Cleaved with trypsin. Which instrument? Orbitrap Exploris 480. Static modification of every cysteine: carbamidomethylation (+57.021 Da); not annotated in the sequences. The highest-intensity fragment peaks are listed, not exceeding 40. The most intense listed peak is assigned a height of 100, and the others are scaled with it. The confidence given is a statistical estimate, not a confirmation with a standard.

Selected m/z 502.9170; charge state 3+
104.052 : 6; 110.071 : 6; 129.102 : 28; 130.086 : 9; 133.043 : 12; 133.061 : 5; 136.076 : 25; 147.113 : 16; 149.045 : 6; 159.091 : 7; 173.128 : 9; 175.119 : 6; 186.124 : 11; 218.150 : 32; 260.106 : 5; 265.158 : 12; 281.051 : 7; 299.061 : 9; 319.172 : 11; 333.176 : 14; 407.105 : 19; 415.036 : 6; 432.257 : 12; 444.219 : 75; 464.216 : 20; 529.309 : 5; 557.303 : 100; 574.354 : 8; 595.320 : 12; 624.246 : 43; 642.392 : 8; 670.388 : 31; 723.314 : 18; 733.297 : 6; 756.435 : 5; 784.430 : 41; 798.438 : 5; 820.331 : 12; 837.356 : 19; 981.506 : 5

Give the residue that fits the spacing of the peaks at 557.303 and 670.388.
Spacing 113.085 -> leucine or isoleucine (L/I), residue mass 113.084.

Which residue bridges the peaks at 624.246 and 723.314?
Difference 99.068, in line with valine (V) (residue mass 99.068).

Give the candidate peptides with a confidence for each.
ARTDLLNVCMDAK (almost certain)

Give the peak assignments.
104.05 is imm(M) | 129.10 is y1-H2O | 130.09 is y1-NH3 | 133.04 is imm(C(cam)) | 147.11 is y1 | 218.15 is y2 | 260.11 is internal VC | 333.18 is y3 | 407.11 is internal CMD | 444.22 is b4 | 464.22 is y4 | 529.31 is a5 | 557.30 is b5 | 624.25 is y5 | 642.39 is a6 | 670.39 is b6 | 723.31 is y6 | 756.44 is a7 | 784.43 is b7 | 820.33 is y7-NH3 | 837.36 is y7
Probable second peptide in the scan: IPSKVDSALYLGSR [z=3] - 175.12 is y1 | 319.17 is y3 | 432.26 is y4 | 595.32 is y5 | 798.44 is b8